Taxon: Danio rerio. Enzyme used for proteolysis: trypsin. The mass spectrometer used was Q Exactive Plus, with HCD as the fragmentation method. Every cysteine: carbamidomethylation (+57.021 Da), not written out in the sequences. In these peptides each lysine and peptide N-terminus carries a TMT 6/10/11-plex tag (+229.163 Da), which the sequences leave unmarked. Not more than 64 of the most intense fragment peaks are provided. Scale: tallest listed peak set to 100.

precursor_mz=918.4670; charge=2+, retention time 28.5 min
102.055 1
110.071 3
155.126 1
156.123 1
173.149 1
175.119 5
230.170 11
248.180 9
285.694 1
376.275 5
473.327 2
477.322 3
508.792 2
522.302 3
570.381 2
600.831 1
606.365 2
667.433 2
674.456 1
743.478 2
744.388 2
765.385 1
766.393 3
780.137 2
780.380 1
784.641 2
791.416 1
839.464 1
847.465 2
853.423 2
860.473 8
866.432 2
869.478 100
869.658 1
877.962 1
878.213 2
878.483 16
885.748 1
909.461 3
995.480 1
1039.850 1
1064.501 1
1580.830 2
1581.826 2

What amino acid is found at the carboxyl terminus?
R, arginine.

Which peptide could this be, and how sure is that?
SKS[+79.9663]ETGGESIFR
Est. probability: 98%

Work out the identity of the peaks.
| m/z | ion |
|---|---|
| 102.055 | immonium E |
| 175.119 | y1 |
| 230.170 | intact tag |
| 522.302 | y4 |
| 674.456 | b2 |
| 743.478 | b3-H3PO4 |
| 765.385 | y7 |
| 866.432 | y8 |
| 869.478 | precursor-H3PO4++ |
| 909.461 | precursor-H2O++ |
| 995.480 | y9 |
| 1064.501 | y10-H3PO4 |

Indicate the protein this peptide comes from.
Signal-induced proliferation-associated 1-like 1 (sipa1l1, Q5TYS4), residues 287 to 298.

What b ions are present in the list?
b2.

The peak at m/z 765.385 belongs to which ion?
The annotation at m/z 765.385 is y7, which stands for the last 7 residues (GGESIFR), charge 1+.

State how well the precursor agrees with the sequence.
The theoretical m/z is 918.4689, which gives an error of -2.0 ppm.